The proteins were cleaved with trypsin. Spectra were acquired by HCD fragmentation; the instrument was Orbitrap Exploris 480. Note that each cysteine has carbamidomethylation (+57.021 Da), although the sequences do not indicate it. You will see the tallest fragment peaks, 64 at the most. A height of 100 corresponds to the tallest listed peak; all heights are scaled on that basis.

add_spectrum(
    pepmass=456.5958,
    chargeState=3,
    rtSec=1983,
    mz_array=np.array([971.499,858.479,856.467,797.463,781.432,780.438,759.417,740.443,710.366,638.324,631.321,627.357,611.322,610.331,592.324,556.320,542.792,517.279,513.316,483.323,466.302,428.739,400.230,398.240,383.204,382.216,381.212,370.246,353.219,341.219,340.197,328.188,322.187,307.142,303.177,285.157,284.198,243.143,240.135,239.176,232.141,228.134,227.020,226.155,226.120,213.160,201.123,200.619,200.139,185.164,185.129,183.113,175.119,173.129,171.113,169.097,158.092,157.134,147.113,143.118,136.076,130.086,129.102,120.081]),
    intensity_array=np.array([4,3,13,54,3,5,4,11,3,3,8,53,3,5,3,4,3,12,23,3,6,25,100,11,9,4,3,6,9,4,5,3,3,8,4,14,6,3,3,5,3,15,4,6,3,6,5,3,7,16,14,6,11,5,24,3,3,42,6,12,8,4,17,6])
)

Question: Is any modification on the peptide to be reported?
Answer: The answer is no.

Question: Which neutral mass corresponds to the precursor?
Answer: Neutral mass: 1366.766 Da; formula: (m/z − 1.00728) × 3.

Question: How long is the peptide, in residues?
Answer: Residue count: 12.

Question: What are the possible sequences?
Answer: AIVIDPKNPLCK (confidence 99%)

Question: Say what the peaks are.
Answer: 129.102 (y1-H2O), 130.086 (y1-NH3), 147.113 (y1), 157.134 (a2), 185.129 (b2), 284.198 (b3), 307.142 (y2), 328.188 (internal VID), 340.197 (internal PKN), 428.739 (y7^2+), 517.279 (y4), 542.792 (y9^2+), 592.324 (y10^2+), 631.321 (y5), 710.366 (internal PKNPLC), 759.417 (y6), 856.467 (y7), 971.499 (y8)
Apparently also in the isolation window: LGLNLPAGR/2 at m/z 455.78, with 171.113 (b2), 175.119 (y1), 232.141 (y2), 303.177 (y3), 398.240 (b4), 400.230 (y4), 513.316 (y5), 627.357 (y6), 740.443 (y7), 797.463 (y8)